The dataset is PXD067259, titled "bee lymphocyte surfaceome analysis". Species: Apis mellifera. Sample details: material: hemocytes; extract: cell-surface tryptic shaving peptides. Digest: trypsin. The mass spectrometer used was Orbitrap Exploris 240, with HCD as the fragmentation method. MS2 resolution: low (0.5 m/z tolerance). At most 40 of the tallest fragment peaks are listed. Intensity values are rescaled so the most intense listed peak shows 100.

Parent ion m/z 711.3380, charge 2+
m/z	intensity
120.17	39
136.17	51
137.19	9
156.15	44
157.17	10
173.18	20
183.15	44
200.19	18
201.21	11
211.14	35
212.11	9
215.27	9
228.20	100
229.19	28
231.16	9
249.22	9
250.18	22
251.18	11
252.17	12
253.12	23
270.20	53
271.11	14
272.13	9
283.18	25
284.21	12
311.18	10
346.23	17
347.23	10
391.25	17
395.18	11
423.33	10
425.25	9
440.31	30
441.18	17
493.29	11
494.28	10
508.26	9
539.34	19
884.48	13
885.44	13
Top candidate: LNYFTEDVGLNH
Assignment confidence: 99%
Modified residues: none
Theoretical neutral mass: 1420.6623 Da
Mass error: -0.6 ppm
Protein match: Hexamerin 70b (Hex70b, Q6J4Q1)
Residues: 219-230
Taxon: Apis mellifera
Peptide ends: one end was not made by the enzyme
Fragment annotation:
- 120.17: immonium F
- 136.17: immonium Y
- 156.15: y1
- 200.19: a2
- 211.14: b2-17
- 228.20: b2
- 252.17: y2-18
- 253.12: y2-17
- 270.20: y2
- 391.25: b3
- 423.33: y4-17
- 440.31: y4
- 539.34: y5
- 884.48: y8